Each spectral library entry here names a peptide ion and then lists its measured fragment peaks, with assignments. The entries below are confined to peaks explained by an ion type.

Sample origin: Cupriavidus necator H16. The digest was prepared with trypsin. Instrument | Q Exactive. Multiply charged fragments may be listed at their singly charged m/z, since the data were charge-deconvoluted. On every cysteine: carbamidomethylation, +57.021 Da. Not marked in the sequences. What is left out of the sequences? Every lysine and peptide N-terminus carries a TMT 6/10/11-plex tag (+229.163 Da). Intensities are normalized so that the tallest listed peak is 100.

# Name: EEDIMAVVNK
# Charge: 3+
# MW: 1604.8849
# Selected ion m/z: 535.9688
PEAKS
104.054 [48.3] (immonium M)
230.171 [54.8] (whole tag)
376.277 [45.0] (y1+)
473.295 [12.1] (y2-NH3+)
488.255 [5.6] (b2+)
490.321 [85.7] (y2+)
589.389 [58.2] (y3+)
603.284 [100.0] (b3+)
688.373 [5.9] (a4+)
688.456 [12.7] (y4+)
716.367 [93.1] (b4+)
759.495 [8.4] (y5+)
819.414 [6.3] (a5+)
847.409 [64.8] (b5+)
918.446 [51.8] (b6+)
1017.515 [7.6] (b7+)
Confidence: 99%

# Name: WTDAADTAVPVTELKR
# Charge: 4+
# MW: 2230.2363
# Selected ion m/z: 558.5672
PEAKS
159.093 [4.7] (immonium W)
169.135 [9.9] (internal-VP-CO)
173.093 [3.4] (internal-TA)
175.120 [10.5] (y1+)
197.130 [4.2] (internal-VP)
230.172 [15.5] (whole tag)
416.250 [3.6] (b1+)
632.327 [26.8] (b3+)
645.464 [4.1] (y3+)
703.364 [24.4] (b4+)
774.404 [13.1] (b5+)
875.556 [9.2] (y5+)
889.428 [10.4] (b6+)
972.467 [5.2] (b7-H2O+)
974.623 [6.9] (y6+)
1071.677 [100.0] (y7+)
1170.746 [15.8] (y8+)
1241.782 [8.1] (y9+)
1342.833 [5.3] (y10+)
1457.858 [3.6] (y11+)
Confidence: 99%

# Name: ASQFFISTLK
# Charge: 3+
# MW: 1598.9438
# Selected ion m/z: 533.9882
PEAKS
120.082 [100.0] (immonium F)
230.172 [31.4] (whole tag)
301.209 [4.9] (b1+)
376.278 [49.3] (y1+)
388.242 [5.1] (b2+)
488.306 [6.0] (a3+)
489.362 [23.8] (y2+)
516.301 [39.0] (b3+)
590.411 [10.5] (y3+)
635.374 [13.0] (a4+)
663.369 [52.9] (b4+)
677.442 [25.1] (y4+)
782.442 [7.5] (a5+)
790.526 [4.7] (y5+)
810.437 [23.6] (b5+)
992.539 [8.0] (b7-H2O+)
1010.552 [6.7] (b7+)
Confidence: 99%

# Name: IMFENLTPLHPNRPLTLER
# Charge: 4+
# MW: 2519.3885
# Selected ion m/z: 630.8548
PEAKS
102.056 [8.1] (immonium E)
110.072 [37.3] (immonium H)
120.082 [15.1] (immonium F)
175.120 [23.0] (y1+)
230.172 [10.3] (whole tag)
251.152 [3.7] (internal-LH)
315.261 [5.2] (a1+)
343.256 [12.9] (b1+)
348.205 [6.6] (internal-PLH)
474.297 [24.0] (b2+)
593.371 [3.5] (a3+)
621.366 [21.6] (b3+)
728.432 [8.8] (y6+)
750.409 [30.4] (b4+)
836.456 [5.1] (a5+)
864.450 [44.7] (b5+)
977.536 [7.9] (b6+)
1060.574 [3.1] (b7-H2O+)
1061.558 [5.1] (b7-NH3+)
1095.631 [41.8] (y9+)
1215.666 [7.1] (y10-NH3+)
1232.691 [24.5] (y10+)
1345.774 [8.5] (y11+)
1442.827 [100.0] (y12+)
1543.875 [16.1] (y13+)
1656.958 [3.8] (y14+)
Confidence: 99%

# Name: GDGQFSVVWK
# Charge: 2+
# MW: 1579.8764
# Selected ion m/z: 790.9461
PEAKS
120.082 [6.2] (immonium F)
159.092 [4.8] (immonium W)
230.171 [39.8] (whole tag)
287.193 [3.2] (b1+)
376.277 [20.8] (y1+)
402.220 [12.1] (b2+)
562.356 [14.9] (y2+)
587.300 [9.0] (b4+)
661.425 [8.5] (y3+)
706.372 [3.2] (a5+)
734.368 [5.4] (b5+)
760.496 [2.6] (y4+)
803.391 [3.4] (b6-H2O+)
821.401 [11.5] (b6+)
847.525 [3.7] (y5+)
892.475 [4.9] (a7+)
902.459 [3.7] (b7-H2O+)
920.470 [12.6] (b7+)
994.599 [3.2] (y6+)
1019.539 [13.3] (b8+)
1179.677 [4.3] (y8+)
1205.619 [3.4] (b9+)
1580.885 [100.0] (parent+)
Confidence: 99%

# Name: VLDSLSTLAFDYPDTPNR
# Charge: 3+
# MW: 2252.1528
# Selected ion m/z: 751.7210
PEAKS
120.082 [86.8] (immonium F)
136.077 [54.2] (immonium Y)
175.120 [62.9] (y1+)
213.089 [16.4] (internal-PD)
230.172 [78.4] (whole tag)
329.241 [17.5] (b1+)
369.190 [15.2] (y3-NH3+)
386.217 [26.2] (y3+)
487.265 [97.9] (y4+)
557.352 [43.9] (b3+)
626.376 [19.7] (b4-H2O+)
644.385 [88.8] (b4+)
699.345 [96.9] (y6+)
729.473 [17.0] (a5+)
757.469 [50.9] (b5+)
826.490 [76.2] (b6-H2O+)
844.499 [19.8] (b6+)
862.407 [62.6] (y7+)
927.538 [100.0] (b7-H2O+)
945.548 [36.5] (b7+)
977.432 [29.1] (y8+)
1124.500 [32.4] (y9+)
1195.543 [25.3] (y10+)
Confidence: 90%